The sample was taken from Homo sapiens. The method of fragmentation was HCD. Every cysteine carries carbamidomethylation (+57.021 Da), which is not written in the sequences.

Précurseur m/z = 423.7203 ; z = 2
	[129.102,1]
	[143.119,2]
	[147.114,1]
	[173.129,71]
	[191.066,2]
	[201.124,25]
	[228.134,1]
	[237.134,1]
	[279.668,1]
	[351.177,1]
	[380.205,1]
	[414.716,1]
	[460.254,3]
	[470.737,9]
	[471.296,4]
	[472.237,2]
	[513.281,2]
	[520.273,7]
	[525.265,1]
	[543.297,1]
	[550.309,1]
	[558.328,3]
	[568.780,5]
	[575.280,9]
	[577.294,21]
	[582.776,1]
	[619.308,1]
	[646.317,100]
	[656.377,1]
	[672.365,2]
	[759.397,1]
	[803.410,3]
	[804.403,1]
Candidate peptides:
1. SLADRLGD | 99%
Elemental formula: C34H59N11O14; Calculated monoisotopic mass: 845.4243 Da; Precursor mass error: +2.1 ppm; Neutral mass: 845.426 Da; Residues whose order the peaks leave open: G7-D8
Ions assigned: 191.066 -> y2 | 460.254 -> y4 | 575.280 -> y5 | 646.317 -> y6 | 759.397 -> y7 | 380.205 -> y7^2 | 201.124 -> b2 | 543.297 -> b5 | 656.377 -> b6 | 173.129 -> a2 | 414.716 -> p-H2O^2